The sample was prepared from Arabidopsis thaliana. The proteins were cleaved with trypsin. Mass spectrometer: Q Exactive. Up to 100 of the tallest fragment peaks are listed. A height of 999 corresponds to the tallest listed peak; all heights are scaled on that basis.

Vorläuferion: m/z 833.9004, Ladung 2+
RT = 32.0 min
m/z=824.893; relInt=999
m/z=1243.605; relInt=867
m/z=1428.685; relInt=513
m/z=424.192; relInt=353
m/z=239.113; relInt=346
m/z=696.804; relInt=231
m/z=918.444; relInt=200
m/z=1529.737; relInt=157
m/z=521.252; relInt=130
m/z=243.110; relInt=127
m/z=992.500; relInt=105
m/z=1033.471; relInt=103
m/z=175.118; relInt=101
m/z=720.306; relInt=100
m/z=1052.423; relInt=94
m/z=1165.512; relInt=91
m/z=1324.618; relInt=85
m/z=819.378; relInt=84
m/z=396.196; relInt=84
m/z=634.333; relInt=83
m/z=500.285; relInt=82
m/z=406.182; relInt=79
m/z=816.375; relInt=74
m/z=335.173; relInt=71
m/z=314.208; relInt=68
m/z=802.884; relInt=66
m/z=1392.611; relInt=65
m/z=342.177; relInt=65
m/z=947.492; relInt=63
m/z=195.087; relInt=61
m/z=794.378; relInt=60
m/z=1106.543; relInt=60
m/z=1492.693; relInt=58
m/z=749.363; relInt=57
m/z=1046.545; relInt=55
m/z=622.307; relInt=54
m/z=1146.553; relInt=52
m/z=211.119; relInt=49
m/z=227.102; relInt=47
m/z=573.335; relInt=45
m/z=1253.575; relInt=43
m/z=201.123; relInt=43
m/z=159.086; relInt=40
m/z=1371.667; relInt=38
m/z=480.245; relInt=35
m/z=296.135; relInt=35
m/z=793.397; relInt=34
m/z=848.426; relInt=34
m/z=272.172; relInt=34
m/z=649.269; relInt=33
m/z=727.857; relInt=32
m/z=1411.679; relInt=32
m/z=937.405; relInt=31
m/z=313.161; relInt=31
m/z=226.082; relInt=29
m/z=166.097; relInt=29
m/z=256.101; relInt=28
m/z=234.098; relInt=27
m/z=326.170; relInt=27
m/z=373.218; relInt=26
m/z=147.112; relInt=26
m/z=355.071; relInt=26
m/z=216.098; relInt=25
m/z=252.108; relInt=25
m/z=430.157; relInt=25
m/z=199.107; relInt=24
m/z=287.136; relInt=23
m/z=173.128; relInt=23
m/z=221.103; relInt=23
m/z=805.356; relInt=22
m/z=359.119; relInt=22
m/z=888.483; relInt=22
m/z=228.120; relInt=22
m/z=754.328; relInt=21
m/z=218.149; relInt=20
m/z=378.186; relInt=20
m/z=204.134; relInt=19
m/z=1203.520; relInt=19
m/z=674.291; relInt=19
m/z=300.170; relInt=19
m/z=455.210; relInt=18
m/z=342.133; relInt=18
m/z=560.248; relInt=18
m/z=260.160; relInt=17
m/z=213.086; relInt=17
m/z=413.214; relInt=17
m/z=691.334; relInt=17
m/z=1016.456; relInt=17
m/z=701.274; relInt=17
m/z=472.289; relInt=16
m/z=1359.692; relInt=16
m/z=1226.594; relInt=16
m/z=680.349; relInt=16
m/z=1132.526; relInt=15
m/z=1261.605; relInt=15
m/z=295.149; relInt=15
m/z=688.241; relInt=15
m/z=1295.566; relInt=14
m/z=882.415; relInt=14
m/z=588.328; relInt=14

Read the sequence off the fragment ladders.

The uncharged mass of the precursor at m/z 833.9004 (2+) is 1665.786 Da.

y ions in order from the C-terminus, measured from water plus a proton (19.018):
y1 175.118: +156.100 = R
y ion 649.269: +474.151 = a gap (residues unknown)
y ion 720.306: +71.037 = A
y ion 819.378: +99.072 = V
y ion 918.444: +99.066 = V
y ion 1033.471: +115.027 = D
y ion 1146.553: +113.082 = L/I
y ion 1243.605: +97.052 = P
y ion 1371.667: +128.062 = Q
y ion 1428.685: +57.018 = G
y ion 1529.737: +101.052 = T
Whole peptide (MH+) minus the last y ion: 137.06 = H

Start at 1.007 (a proton) and follow the b series from the N-terminus:
b2 239.113: +238.106 = a gap that may be H + T (this step gives no order)
b3 296.135: +57.022 = G
b4 424.192: +128.057 = Q
b5 521.252: +97.060 = P
b6 634.333: +113.081 = L/I
b7 749.363: +115.030 = D
b8 848.426: +99.063 = V
b9 947.492: +99.066 = V
b ion 1492.693: +545.201 = a gap (residues unknown)
Subtract the last b ion from the whole peptide (MH+, less water): 156.09 = R

Reading, N- to C-terminus: HTGQPLDVVA[474.151 Da]R (unresolved stretches are given as masses). Mass does not tell L from I, so L stands for either.

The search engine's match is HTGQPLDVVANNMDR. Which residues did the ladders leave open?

NNMD weighs 474.153, for the gap of 474.151.
Peptide mass: 1665.789 Da (calculated).

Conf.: firm, 99%
Matched peaks:
| m/z | ion |
|---|---|
| 824.893 | precursor-H2O^2 |
| 1243.605 | y11 |
| 1428.685 | y13 |
| 424.192 | b4 |
| 239.113 | b2 |
| 918.444 | y8 |
| 1529.737 | y14 |
| 521.252 | b5 |
| 1033.471 | y9 |
| 175.118 | y1 |
| 720.306 | y6 |
| 819.378 | y7 |
| 396.196 | a4 |
| 634.333 | b6 |
| 406.182 | b4-H2O |
| 947.492 | b9 |
| 1492.693 | b14 |
| 749.363 | b7 |
| 622.307 | y11^2 |
| 1146.553 | y10 |
| 211.119 | a2 |
| 1371.667 | y12 |
| 296.135 | b3 |
| 848.426 | b8 |
| 649.269 | y5 |
| 326.170 | int PLD |
| 287.136 | int TGQ |
| 221.103 | b2-H2O |
| 1226.594 | y11-NH3 |